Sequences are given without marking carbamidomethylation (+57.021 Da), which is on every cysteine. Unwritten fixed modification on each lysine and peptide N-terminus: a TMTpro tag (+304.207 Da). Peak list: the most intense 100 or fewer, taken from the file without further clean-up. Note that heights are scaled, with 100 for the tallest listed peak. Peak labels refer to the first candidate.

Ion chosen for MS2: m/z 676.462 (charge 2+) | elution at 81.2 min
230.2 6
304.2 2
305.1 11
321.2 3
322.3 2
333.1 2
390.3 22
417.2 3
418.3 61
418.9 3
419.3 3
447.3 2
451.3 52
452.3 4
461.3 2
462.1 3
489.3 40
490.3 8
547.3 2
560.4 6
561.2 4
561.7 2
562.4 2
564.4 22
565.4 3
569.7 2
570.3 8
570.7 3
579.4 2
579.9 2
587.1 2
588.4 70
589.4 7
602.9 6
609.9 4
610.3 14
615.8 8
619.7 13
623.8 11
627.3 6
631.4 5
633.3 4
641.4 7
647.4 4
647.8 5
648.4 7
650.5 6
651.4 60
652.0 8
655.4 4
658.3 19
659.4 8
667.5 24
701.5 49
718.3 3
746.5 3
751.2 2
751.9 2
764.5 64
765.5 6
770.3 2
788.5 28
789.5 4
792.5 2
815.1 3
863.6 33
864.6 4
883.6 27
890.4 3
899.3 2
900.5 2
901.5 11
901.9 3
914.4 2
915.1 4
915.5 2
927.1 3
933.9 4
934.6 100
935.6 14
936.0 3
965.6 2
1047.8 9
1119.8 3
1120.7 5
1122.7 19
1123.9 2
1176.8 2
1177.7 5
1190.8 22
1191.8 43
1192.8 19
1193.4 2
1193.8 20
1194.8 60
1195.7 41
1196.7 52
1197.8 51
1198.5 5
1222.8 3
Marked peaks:
451.3: y1 +K
564.4: y2 +L
651.4: y3 +S
764.5: y4 +I
863.6: y5 +V
934.6: y6 +A
418.3: b1 +I
489.3: b2 +A
588.4: b3 +V
701.5: b4 +I
788.5: b5 +S
901.5: b6 +L
547.3: y2-NH3
746.5: y4-H2O
883.6: b6-H2O
390.3: a1
461.3: a2
560.4: a3
667.5: precursor-H2O++
452.3: y1 13C
490.3: b2 13C
565.4: y2 13C
589.4: b3 13C
765.5: y4 13C
789.5: b5 13C
864.6: y5 13C
935.6: y6 13C
Best candidate: IAVISLK - very strong, 99%
Mods: only the fixed ones; Chemical formula: C51[13C]14H116N10[15N]4O15; Calculated monoisotopic mass: 1350.9096 Da; Bond coverage: 6 of 6; Observed mass: 1350.909 Da; Residues the ladder does not order: none

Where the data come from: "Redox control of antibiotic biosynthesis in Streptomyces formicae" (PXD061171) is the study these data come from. The specimen is from Streptomyces formicae. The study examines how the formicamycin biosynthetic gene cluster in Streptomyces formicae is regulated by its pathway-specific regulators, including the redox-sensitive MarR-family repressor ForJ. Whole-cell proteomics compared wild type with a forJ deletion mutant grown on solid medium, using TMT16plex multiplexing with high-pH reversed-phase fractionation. Recorded for this sample: material: whole-cell biomass; medium: SFM agar; time: 5 days growth. The digestion used trypsin. Data were collected with CID fragmentation on Orbitrap Eclipse. Expect fragment mass errors of up to 0.5 m/z.